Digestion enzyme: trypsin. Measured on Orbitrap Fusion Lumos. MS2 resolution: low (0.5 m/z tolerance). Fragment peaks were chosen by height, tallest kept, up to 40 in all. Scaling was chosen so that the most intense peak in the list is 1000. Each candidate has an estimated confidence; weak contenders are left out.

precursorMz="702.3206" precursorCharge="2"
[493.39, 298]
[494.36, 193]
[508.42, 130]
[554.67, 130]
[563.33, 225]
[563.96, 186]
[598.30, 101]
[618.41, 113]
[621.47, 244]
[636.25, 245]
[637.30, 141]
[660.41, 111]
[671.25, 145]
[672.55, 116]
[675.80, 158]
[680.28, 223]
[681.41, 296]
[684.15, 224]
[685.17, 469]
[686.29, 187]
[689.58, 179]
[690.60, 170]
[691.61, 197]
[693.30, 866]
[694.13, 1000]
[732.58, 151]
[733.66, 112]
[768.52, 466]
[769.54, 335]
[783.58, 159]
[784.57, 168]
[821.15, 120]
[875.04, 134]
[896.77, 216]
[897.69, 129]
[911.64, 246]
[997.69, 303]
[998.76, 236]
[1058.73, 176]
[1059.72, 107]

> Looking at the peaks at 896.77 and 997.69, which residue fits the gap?
The match is threonine (T): gap 100.92, residue mass 101.05.

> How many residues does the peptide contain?
Residues: 11.

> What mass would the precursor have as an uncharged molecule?
Applying (m/z − 1.00728) × 2 yields 1402.627 Da.

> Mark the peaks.
y(4): 493.39
y(5): 621.47
y(6): 768.52
y(7): 896.77
y(8): 997.69
b(4): 508.42
b(6): 783.58
b(7): 911.64
b(8): 1058.73
b(5)-H2O: 618.41
b(5) or y(10)-H2O(2+): 636.25
prec-H2O(2+): 693.30
y(7) isotope: 897.69
y(8) isotope: 998.76
b(8) isotope: 1059.72

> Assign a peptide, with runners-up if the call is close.
- DYQTQFQFGNR: firm

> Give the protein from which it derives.
Mitochondrial import receptor subunit TOM40-1 (SELMODRAFT_180110, D8QNZ8), residues 174 to 184.

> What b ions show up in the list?
b4, b6, b7 and b8.

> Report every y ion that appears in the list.
y4, y5, y6, y7 and y8.

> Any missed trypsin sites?
Zero.